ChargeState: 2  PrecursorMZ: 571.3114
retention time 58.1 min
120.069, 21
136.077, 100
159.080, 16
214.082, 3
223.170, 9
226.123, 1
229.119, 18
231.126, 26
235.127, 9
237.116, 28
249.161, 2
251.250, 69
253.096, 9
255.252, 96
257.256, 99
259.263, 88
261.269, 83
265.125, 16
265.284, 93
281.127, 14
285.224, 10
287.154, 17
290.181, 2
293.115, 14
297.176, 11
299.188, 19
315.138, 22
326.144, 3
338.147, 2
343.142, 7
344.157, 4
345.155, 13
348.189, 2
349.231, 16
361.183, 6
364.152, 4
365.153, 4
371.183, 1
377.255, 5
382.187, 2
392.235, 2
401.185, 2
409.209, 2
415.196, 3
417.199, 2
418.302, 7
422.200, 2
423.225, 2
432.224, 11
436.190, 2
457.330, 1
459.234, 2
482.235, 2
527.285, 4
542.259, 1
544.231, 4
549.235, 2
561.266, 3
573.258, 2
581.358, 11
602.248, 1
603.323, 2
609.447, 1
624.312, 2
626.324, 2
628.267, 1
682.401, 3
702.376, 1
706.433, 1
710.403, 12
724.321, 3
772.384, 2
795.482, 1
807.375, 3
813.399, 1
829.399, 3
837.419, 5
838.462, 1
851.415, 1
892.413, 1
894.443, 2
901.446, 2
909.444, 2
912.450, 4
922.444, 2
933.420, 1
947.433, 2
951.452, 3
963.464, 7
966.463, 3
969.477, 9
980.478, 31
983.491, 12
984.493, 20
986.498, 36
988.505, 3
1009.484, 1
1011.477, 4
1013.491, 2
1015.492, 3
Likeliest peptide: [TMTpro]-LYEAGER
P(correct): 0.50
Precursor neutral mass: 1140.608 Da
Assigned peaks:
- imm Y, 136.077
- y3-NH3, 344.157
- y3, 361.183
- y4-NH3, 415.196
- b1, 418.302
- y4, 432.224
- y5-NH3, 544.231
- y5, 561.266
- b2, 581.358
- a3, 682.401
- b3, 710.403
- y6, 724.321
- b5, 838.462

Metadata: Derived from Cricetulus griseus. The sample: run type: fraction series; strain: CHO-K1 GS; material: cells; extract: tryptic peptides, high pH reversed-phase fraction; fraction: fraction 2. The proteins had been digested by trypsin. The experiment used timsTOF Pro as its mass spectrometer.